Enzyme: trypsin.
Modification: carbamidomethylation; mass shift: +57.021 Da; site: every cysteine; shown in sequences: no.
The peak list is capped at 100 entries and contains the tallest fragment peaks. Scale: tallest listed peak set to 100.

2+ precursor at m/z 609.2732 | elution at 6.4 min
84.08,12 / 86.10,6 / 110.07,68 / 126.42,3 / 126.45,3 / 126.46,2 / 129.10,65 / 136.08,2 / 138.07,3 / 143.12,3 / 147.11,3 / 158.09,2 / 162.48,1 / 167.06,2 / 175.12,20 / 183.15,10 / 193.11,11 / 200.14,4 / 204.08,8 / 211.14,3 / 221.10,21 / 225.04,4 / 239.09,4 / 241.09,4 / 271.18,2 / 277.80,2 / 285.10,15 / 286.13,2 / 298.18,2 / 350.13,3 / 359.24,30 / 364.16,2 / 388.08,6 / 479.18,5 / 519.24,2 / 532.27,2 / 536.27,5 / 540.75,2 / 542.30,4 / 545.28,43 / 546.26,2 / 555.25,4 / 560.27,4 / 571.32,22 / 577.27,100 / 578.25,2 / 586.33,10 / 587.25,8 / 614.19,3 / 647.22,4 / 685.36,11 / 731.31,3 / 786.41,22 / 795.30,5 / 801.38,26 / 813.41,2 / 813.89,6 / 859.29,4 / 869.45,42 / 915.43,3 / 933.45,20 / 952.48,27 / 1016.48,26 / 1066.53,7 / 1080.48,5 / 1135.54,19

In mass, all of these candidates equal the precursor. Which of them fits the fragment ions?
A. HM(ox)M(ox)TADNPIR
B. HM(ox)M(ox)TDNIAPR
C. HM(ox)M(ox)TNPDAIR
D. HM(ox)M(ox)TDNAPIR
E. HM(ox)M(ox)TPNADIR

C, i.e. HM(ox)M(ox)TNPDAIR.

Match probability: 99%
Peak assignments:
m/z 577.27: precursor-CH4SO 2+
m/z 110.07: Imm-H
m/z 869.45: y8-CH4SO
m/z 359.24: y3
m/z 1016.48: y9-CH4SO
m/z 571.32: y5
m/z 786.41: y7
m/z 221.10: b2-CH4SO
m/z 175.12: y1
m/z 933.45: y8
m/z 285.10: b2
m/z 685.36: y6
m/z 86.10: Imm-L/I
m/z 795.30: b7-CH4SO
m/z 1080.48: y9
m/z 859.29: b7
m/z 647.22: b5
m/z 915.43: y8-H2O
m/z 540.75: y9 2+
m/z 158.09: y1-NH3
m/z 271.18: y2-NH3